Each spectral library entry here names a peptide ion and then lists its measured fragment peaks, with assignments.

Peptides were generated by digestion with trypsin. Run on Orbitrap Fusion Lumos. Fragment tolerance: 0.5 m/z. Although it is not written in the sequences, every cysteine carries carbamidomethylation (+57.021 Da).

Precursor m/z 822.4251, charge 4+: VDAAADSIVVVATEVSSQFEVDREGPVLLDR
[
471.4 : 8,
486.3 : 9,
528.2 : 10,
556.4 : 8,
566.5 : 9,
571.6 : 9,
634.7 : 8 y11++,
643.3 : 10,
699.6 : 11 y12++,
709.5 : 8,
720.4 : 8,
723.5 : 8,
725.4 : 10 b8-H2O,
743.4 : 14 b8,
756.6 : 12,
763.6 : 11,
769.5 : 10 y7,
772.7 : 8,
773.4 : 13,
775.6 : 8,
785.3 : 8,
813.6 : 16,
816.4 : 8,
828.5 : 11,
837.2 : 14 y14++,
842.4 : 27 b9,
856.8 : 8,
870.5 : 11,
880.7 : 38 y15++,
898.5 : 9 y8,
903.5 : 10,
909.4 : 8,
913.5 : 8 a10,
915.5 : 11,
921.2 : 10,
924.2 : 100 y16++,
935.4 : 8,
941.5 : 21 b10,
949.6 : 13,
955.6 : 8,
968.8 : 30,
973.7 : 89 y17++,
985.6 : 9,
993.7 : 9,
997.6 : 11,
1012.6 : 11,
1029.8 : 14,
1038.3 : 53 y18++,
1044.5 : 8,
1066.7 : 9,
1069.7 : 11,
1079.8 : 14,
1088.8 : 80 y19++,
1115.3 : 28,
1124.3 : 76 y20++,
1135.6 : 10,
1141.5 : 8,
1165.2 : 22,
1173.9 : 39 y21++,
1213.8 : 19,
1223.3 : 32 y22++,
1255.7 : 8,
1263.9 : 12,
1273.7 : 12
]
Assignment confidence: 99%

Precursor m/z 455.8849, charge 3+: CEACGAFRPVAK
[
199.1 : 14,
218.2 : 8 y2,
227.1 : 5,
232.1 : 6,
245.2 : 6,
262.1 : 29 a2,
273.0 : 7,
289.2 : 6,
290.1 : 18 b2,
343.2 : 7,
353.9 : 5,
359.4 : 6 y6++,
361.1 : 10 b3,
395.0 : 5 y7++,
403.3 : 5,
413.7 : 9,
414.5 : 6,
416.3 : 5,
423.4 : 42 y8++,
438.5 : 7,
443.7 : 6,
446.4 : 9,
447.3 : 13,
449.9 : 29 p-H2O+++,
450.6 : 8,
468.0 : 7,
472.3 : 5,
477.5 : 6,
493.3 : 5,
494.5 : 13,
503.4 : 82 y9++,
521.4 : 5,
531.1 : 8,
539.0 : 100 y10++,
543.4 : 7,
552.2 : 5,
561.2 : 5,
566.0 : 9 b10-H2O++,
570.6 : 11,
574.8 : 6 b10++,
587.5 : 6,
594.4 : 31 y11-H2O++,
595.3 : 6,
601.5 : 11 b11-H2O++,
603.5 : 24 y11++,
610.3 : 5 b11++,
629.5 : 5,
663.4 : 7,
694.4 : 6,
699.4 : 23,
700.5 : 6,
717.5 : 29 y6,
788.4 : 19 y7,
831.5 : 8,
836.4 : 5,
845.5 : 70 y8,
859.4 : 29,
902.5 : 9,
930.5 : 24,
948.5 : 6,
970.6 : 5,
988.7 : 6,
1005.5 : 9 y9,
1059.5 : 5
]
Assignment confidence: 99%